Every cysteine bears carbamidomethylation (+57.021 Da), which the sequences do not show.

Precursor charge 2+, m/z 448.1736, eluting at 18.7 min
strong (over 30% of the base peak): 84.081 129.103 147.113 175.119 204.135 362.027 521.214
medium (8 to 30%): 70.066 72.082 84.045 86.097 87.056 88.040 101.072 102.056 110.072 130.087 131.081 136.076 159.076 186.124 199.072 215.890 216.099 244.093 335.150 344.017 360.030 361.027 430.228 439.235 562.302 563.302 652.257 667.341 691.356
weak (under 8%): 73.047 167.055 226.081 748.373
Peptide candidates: {"NEMGECR": "95%"}
Error: +0.3 ppm | Share of listed intensity explained: 25% | Backbone bonds with an ion: 4 of 6 | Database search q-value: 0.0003 | Residues whose order the peaks leave open: N1-E2, G4-E5
Assignments: 175.119 [y1]; 521.214 [y4]; 216.099 [a2]; 652.257 [y5]; 102.056 [immonium E]; 84.045 [immonium E-H2O]; 244.093 [b2]; 335.150 [y2]; 87.056 [a1]; 226.081 [b2-H2O]

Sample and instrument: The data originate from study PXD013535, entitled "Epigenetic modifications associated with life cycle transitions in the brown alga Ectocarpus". Organism of origin: Ectocarpus siliculosus. The sample: strain: Ec32; material: histones from isolated nuclei; extract: acid-extracted histones, SDS-PAGE gel band, protease digest. Enzymatic digestion was performed using trypsin. Tandem mass spectra were obtained on Q Exactive HF-X by means of HCD fragmentation.